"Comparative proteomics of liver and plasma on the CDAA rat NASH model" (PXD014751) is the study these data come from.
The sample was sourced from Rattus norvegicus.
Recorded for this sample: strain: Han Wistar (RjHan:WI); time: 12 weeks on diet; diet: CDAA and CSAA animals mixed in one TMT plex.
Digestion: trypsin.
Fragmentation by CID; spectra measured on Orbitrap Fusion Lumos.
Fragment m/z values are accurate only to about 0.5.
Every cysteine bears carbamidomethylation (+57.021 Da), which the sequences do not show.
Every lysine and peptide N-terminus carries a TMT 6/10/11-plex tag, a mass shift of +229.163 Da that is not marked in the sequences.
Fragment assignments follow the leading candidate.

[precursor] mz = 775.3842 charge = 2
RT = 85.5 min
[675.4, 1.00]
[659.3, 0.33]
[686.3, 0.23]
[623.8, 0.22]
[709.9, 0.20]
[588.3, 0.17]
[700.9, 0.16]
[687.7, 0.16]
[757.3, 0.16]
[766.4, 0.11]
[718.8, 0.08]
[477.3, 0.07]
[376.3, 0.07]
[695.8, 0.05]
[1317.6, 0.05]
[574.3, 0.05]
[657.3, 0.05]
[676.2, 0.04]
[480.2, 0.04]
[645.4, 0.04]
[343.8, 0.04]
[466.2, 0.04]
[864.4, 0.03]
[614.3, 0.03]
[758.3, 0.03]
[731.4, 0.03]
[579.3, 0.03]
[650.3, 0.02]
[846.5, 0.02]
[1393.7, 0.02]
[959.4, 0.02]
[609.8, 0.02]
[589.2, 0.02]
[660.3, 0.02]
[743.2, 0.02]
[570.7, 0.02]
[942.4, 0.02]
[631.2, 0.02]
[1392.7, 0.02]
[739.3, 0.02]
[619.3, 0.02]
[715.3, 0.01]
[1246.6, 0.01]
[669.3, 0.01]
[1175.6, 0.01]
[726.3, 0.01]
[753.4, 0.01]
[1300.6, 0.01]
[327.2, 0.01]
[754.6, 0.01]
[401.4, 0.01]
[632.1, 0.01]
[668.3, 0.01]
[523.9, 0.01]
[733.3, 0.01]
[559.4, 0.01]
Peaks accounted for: 659.3 (b11 2+); 686.3 (b4); 709.9 (b12 2+); 588.3 (b9 2+); 700.9 (b12-H2O 2+); 766.4 (precursor-H2O 2+); 1317.6 (b11); 480.2 (b7 2+); 864.4 (y9); 846.5 (y9-H2O); 959.4 (b7)
Proposed peptide: GRQDGSESEAATL
Probability: 99%
Modifications: only the fixed ones
Theoretical neutral mass: 1548.7583 Da
Error: -2.9 ppm
Backbone bonds with an ion: 5 of 12
Neutral mass: 1548.754 Da
Termini: one end was not made by the enzyme